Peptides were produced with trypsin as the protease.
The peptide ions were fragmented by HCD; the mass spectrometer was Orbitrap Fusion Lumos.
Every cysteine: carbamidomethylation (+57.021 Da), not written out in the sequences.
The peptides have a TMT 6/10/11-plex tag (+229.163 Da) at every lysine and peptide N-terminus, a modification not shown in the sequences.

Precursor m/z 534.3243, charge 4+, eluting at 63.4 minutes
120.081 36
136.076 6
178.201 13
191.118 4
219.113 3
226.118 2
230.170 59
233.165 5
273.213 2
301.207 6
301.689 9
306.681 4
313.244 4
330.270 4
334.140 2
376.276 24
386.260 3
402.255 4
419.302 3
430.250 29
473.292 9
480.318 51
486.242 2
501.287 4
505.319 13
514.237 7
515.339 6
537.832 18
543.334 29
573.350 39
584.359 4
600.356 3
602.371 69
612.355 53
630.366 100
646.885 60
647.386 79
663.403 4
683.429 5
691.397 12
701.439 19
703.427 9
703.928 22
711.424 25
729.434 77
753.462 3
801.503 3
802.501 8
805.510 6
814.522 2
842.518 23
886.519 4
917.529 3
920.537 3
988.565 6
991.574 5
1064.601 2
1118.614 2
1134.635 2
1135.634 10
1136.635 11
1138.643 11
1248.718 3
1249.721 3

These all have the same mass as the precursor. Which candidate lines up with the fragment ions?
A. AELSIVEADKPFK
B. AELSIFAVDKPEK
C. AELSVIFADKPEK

Choose C, AELSVIFADKPEK. Matched b and y ions per candidate: 8 for A, 11 for B and 15 for C.

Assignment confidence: 99%
Identified fragments:
- 376.276: y(1)
- 505.319: y(2)
- 602.371: y(3)
- 301.689: y(3)²⁺
- 480.318: y(4)²⁺
- 537.832: y(5)²⁺
- 573.350: y(6)²⁺
- 646.885: y(7)²⁺
- 703.427: y(8)²⁺
- 301.207: b(1)
- 430.250: b(2)
- 543.334: b(3)
- 630.366: b(4)
- 729.434: b(5)
- 842.518: b(6)
- 584.359: y(3)-H2O
- 612.355: b(4)-H2O
- 711.424: b(5)-H2O
- 273.213: a(1)
- 402.255: a(2)
- 515.339: a(3)
- 701.439: a(5)
- 814.522: a(6)
- 191.118: int(FA-CO)
- 219.113: int(FA)
- 334.140: int(FAD)
- 473.292: int(DK)
- 691.397: int(FADK)
- 120.081: Imm-F
- 230.170: cleaved tag
- 647.386: y(7)²⁺ iso1